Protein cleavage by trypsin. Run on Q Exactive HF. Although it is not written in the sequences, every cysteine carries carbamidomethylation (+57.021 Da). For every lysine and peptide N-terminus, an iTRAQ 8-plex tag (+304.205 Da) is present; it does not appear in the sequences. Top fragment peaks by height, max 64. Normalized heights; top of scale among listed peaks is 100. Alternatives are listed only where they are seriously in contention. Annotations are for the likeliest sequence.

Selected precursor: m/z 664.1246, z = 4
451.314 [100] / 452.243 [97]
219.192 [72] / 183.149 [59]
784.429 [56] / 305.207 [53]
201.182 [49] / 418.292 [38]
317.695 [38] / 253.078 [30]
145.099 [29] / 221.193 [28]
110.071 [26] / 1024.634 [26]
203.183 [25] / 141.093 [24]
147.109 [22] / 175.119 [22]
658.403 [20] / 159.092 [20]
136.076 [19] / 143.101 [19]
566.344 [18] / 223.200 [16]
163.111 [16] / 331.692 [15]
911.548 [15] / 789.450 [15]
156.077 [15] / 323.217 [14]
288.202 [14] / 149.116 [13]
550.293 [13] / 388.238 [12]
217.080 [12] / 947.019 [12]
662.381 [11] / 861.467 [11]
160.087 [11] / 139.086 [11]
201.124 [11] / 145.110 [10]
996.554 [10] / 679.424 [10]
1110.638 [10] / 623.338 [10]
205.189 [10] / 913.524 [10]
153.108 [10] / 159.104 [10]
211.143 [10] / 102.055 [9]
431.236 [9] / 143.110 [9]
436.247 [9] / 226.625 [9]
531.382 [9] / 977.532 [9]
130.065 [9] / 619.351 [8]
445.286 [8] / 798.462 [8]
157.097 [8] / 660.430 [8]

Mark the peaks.
- y1 +R, 175.119
- y2 +I, 288.202
- y7, 784.429
- y9(2+) +VK, 658.403
- y11(2+) +FD, 789.450
- y14(2+) +SEV, 947.019
- y15(2+) +V, 996.554
- b1 +M[+15.9949], 452.243
- b3 +PI, 662.381
- b6 +VSE, 977.532
- b6-CH4SO, 913.524
- Imm-E, 102.055

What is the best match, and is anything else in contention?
{"M[+15.9949]PIVSEVFDVKPGVNEIR": "99%"}

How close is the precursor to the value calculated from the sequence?
Error in ppm: -2.9 (calculated m/z 664.1265).

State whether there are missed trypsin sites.
There are none.

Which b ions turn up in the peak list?
b1, b3 and b6.

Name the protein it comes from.
Peptidase M60 domain-containing protein (C7M84_018877, A0A423SGE8), residues 403 to 420; the same sequence is also encoded elsewhere (other genes: 1).